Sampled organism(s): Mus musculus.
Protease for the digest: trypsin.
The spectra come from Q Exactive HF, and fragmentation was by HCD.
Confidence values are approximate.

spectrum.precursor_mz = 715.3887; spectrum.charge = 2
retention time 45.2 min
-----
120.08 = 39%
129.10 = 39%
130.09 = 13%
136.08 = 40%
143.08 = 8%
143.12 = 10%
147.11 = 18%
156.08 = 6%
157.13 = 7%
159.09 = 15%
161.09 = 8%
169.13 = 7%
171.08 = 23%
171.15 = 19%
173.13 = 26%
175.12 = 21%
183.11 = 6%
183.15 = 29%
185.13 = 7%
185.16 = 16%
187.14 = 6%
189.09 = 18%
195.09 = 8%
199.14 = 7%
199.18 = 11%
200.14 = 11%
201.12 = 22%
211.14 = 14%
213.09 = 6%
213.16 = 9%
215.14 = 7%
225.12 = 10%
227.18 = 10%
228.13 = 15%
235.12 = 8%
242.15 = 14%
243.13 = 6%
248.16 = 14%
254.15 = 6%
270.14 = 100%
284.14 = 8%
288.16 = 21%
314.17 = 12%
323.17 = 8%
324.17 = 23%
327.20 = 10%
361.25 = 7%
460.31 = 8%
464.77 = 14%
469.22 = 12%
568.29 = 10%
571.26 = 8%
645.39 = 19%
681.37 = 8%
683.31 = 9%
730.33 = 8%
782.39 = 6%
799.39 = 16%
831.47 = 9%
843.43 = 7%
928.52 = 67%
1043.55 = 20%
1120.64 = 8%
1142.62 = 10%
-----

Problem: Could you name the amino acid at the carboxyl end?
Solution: The residue is lysine (K).

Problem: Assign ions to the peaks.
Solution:
y1	147.11
y2	248.16
y3	361.25
y4	460.31
y6	645.39
y7	831.47
y8	928.52
y8++	464.77
y9	1043.55
y10	1142.62
b2	189.09
b3	288.16
y1-H2O	129.10
y1-NH3	130.09
b2-H2O	171.08
b3-H2O	270.14
a2	161.09
int. VVD	314.17
int. PWGQ	469.22
int. PWGQV	568.29
int. PWGQVL	681.37
Imm-W	159.09

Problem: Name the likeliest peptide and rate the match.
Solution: {"STVVDPWGQVLTK": 0.99}

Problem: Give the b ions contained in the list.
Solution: b2 and b3.